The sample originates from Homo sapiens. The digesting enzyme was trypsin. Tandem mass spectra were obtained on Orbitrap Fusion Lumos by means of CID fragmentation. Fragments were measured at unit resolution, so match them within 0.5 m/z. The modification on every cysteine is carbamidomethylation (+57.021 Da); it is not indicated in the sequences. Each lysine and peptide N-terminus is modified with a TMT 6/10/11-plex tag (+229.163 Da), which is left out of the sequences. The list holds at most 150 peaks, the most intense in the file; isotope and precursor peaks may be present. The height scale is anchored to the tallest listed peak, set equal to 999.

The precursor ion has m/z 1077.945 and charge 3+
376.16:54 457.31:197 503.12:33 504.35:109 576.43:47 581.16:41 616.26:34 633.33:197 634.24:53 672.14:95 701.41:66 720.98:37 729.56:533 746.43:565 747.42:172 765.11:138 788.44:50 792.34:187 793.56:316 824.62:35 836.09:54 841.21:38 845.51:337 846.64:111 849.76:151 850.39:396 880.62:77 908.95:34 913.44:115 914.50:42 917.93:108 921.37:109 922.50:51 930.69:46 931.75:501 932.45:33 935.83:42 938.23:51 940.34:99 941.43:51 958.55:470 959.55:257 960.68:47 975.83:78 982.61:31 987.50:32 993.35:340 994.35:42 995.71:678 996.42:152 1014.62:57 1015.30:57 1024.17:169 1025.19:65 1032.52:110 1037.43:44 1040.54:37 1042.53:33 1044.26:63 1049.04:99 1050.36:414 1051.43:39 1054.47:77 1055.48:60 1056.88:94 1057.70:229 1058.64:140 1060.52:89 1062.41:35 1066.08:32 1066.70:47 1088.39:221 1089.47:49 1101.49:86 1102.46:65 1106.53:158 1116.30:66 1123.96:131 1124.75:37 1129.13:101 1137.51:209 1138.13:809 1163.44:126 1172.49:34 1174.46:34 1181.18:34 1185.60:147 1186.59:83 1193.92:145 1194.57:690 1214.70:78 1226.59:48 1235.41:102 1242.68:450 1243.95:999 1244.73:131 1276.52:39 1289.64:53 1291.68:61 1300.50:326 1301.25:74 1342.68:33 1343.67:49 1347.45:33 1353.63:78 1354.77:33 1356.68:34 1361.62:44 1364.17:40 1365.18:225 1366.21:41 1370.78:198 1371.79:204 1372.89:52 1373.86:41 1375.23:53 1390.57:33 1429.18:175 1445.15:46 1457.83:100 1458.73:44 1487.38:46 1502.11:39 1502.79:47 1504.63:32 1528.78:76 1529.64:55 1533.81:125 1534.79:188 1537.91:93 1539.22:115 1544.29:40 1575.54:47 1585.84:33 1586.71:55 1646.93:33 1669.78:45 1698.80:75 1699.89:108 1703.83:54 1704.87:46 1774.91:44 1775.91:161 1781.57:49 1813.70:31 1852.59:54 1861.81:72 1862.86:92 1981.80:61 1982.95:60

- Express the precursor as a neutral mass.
  Multiplying (m/z − 1.00728) by 3 gives a neutral mass of 3230.813 Da.

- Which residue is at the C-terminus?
  K (lysine).

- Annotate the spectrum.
  376.16 → y1
504.35 → y2
633.33 → y3
746.43 → y4
845.51 → y5
958.55 → y6
1057.70 → y7
1242.68 → y9
1370.78 → y10
1533.81 → y11
1646.93 → y12
1774.91 → y14
1066.08 → y17++
701.41 → b2
913.44 → b4
457.31 → b4++
1101.49 → b6
1214.70 → b7
1342.68 → b8
672.14 → b8++
1457.83 → b9
729.56 → b9++
1528.78 → b10
765.11 → b10++
1585.84 → b11
793.56 → b11++
850.39 → b12++
931.75 → b13++
995.71 → b14++
1024.17 → b15++
1088.39 → b16++
1137.51 → b17++
1194.57 → b18++
1243.95 → b19++
1300.50 → b20++
1365.18 → b21++
1429.18 → b22++
982.61 → b5-H2O
634.24 → y3 iso1
747.42 → y4 iso1
846.64 → y5 iso1
914.50 → b4 iso1
959.55 → y6 iso1
1058.64 → y7 iso1
1102.46 → b6 iso1
1371.79 → y10 iso1
1458.73 → b9 iso1
1529.64 → b10 iso1

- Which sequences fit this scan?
  NKPDSTIQDAGLYQGQVLVIEQK
Certainty: near certain, 99%

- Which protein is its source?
  Ubiquitin carboxyl-terminal hydrolase 15 (USP15, Q9Y4E8), residues 192 to 214.